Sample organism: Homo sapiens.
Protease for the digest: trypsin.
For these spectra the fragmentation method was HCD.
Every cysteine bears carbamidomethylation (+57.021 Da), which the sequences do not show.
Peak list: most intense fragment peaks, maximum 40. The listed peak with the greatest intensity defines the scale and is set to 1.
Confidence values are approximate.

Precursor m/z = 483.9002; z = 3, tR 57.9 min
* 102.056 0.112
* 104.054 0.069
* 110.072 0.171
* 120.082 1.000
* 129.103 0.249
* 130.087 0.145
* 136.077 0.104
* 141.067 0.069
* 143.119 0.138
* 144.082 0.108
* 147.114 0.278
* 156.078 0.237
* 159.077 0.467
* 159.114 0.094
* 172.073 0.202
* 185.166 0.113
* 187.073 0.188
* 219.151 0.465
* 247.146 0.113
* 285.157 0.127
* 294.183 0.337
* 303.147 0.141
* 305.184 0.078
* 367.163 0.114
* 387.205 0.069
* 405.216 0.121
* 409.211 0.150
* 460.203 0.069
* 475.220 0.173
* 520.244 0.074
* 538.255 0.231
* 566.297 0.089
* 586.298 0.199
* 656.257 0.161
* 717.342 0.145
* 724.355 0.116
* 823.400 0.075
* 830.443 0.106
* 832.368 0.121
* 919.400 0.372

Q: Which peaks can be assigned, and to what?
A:
mz,ion
147.114,y1 +K
305.184,y3 +TG
586.298,y6 +GSH
717.342,y7 +M
832.368,y8 +N[+0.9840]
919.400,y9 +S
460.203,y9 2+
247.146,b2 +VF
129.103,y1-H2O
130.087,y1-NH3
219.151,a2
141.067,TG-H2O internal
159.077,TG internal
172.073,NG internal
285.157,NGL internal
104.054,immonium M
110.072,immonium H
120.082,immonium F

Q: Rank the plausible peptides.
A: VFNGLSN[+0.9840]MGSHTGK
Confidence: 99%
Next best: none close

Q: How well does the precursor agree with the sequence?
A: Referenced to the computed m/z of 483.8979, the error is +4.8 ppm.